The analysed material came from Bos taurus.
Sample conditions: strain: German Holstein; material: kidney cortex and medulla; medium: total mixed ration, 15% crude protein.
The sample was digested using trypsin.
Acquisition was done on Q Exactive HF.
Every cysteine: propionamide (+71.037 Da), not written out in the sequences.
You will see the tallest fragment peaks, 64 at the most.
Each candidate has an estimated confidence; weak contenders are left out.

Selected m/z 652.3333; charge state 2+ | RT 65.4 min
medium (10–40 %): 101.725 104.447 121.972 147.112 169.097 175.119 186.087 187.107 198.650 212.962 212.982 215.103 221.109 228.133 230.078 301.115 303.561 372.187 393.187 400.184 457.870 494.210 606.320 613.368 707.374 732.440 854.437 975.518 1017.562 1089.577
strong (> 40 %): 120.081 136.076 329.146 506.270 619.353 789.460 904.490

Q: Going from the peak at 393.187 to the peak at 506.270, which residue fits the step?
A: With a residue mass of 113.084, leucine or isoleucine (L/I) matches the gap of 113.083.

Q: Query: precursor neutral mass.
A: (m/z − 1.00728) × 2 = 1302.652 Da.

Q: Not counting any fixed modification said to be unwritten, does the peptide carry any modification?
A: Yes, it is modified: dioxidation on W10.

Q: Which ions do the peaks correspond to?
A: y7 (904.490); y6 (789.460); y4 (619.353); y3 (506.270); b3 (329.146); y8 (975.518); y1 (175.119); b4 (400.184); y2 (393.187); internal DN (230.078); internal DNA (301.115); y9 (1089.577); b2 (215.103); y5 (732.440); a2 (187.107); internal NA (186.087); a4 (372.187)

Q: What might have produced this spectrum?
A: VDNADGLLIW[+31.9898]R 0.90

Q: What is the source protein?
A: Cubilin (CUBN, F1MKV7), residues 2634 to 2644.